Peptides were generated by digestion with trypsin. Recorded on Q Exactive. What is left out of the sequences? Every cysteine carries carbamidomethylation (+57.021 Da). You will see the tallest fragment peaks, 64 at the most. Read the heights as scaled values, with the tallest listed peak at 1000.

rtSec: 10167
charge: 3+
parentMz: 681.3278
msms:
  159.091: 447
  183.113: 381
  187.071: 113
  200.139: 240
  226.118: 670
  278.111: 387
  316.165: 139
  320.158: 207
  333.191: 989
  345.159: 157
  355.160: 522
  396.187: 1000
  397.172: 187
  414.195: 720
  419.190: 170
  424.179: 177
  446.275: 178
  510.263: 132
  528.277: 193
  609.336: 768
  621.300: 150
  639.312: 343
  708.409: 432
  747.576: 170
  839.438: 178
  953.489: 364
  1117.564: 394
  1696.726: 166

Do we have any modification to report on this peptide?
None.

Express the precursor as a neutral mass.
Using (m/z − 1.00728) × 3, the mass is 2040.962 Da.

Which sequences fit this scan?
QVADPQESAYNMVYLWK
Chance of being right: 99%

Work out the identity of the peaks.
333.19: y2, 446.28: y3, 609.34: y4, 708.41: y5, 839.44: y6, 953.49: y7, 414.20: b4, 639.31: b6, 316.17: y2-NH3, 396.19: b4-H2O, 397.17: b4-NH3, 621.30: b6-H2O, 200.14: a2, 187.07: AD internal, 226.12: PQ internal, 278.11: YN internal, 345.16: NMV internal, 355.16: PQE internal, 159.09: immonium W

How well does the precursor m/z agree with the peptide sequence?
Referenced to the computed m/z of 681.3278, the error is 0.0 ppm.

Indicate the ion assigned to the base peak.
You are looking at b4-H2O at m/z 396.187, which corresponds to the first 4 residues (QVAD), charge 1+ after loss of water.

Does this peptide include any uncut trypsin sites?
No missed sites.

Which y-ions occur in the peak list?
y2, y3, y4, y5, y6 and y7.